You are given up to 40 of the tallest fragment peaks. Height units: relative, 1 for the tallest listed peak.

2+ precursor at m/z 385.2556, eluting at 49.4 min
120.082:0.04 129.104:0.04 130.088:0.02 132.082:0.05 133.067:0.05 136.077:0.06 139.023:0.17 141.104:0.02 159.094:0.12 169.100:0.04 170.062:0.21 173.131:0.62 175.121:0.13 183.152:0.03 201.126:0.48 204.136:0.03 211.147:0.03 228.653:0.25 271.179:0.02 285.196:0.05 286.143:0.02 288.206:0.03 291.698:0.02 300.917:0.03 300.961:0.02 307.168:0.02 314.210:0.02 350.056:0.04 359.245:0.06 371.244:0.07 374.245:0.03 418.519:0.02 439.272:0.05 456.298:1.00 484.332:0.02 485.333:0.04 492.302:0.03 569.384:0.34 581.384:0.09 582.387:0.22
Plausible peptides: {"SLLPALR": "firm"}
Mods: none; Calculated monoisotopic mass: 768.4858 Da; Precursor mass error: +14.1 ppm; Share of listed intensity explained: 68%; Bond coverage: 5 of 6; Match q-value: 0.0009; Residues whose order the peaks leave open: S1-L2
Peak labels: internal-PA-CO at 141.104, internal-PA at 169.100, a2 at 173.131, y1 at 175.121, internal-LP-CO at 183.152, b2 at 201.126, internal-LP at 211.147, y4++ at 228.653, y2-NH3 at 271.179, y5++ at 285.196, y2 at 288.206, b3 at 314.210, y3 at 359.245, y4-NH3 at 439.272, y4 at 456.298, y5 at 569.384

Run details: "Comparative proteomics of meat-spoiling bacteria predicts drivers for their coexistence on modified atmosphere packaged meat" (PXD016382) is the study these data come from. Peptides were produced with trypsin as the protease. Instrument used: Q Exactive HF-X. Fragmentation used: HCD.